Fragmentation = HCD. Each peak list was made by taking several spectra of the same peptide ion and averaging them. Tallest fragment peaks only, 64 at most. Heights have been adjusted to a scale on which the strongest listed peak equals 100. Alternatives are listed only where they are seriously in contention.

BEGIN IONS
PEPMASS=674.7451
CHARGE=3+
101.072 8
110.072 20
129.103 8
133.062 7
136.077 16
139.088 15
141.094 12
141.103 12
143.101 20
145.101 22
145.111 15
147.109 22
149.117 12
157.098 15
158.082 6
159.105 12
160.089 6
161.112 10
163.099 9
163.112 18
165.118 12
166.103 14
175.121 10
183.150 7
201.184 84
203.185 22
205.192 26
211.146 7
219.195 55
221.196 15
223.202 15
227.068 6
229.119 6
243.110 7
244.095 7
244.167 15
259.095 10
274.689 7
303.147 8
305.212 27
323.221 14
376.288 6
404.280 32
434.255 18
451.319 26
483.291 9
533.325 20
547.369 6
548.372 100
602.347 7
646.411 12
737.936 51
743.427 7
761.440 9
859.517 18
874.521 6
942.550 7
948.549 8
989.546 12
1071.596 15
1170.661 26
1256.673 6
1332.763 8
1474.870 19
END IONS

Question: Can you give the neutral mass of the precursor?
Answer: Subtract 1.00728 from the m/z and multiply the result by 3: 2021.213 Da.

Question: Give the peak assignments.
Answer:
451.319,y(1)
548.372,y(2)
274.689,y(2)^2+
404.280,b(1)
533.325,b(2)
646.411,b(3)
483.291,b(5)^2+
1474.870,b(10)
737.936,b(10)^2+
948.549,b(5)-NH3
376.288,a(1)
136.077,imm. Y
305.212,cleaved tag

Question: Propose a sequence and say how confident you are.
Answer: [iTRAQ8plex]-VEIYRPLIADPK[iTRAQ8plex]
Match probability: 99%

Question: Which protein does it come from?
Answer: UPF0125 protein RatB (ratB, P52119), residues 72 to 83.

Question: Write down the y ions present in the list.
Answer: y1 and y2.

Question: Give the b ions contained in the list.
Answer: b1, b2, b3, b5 and b10.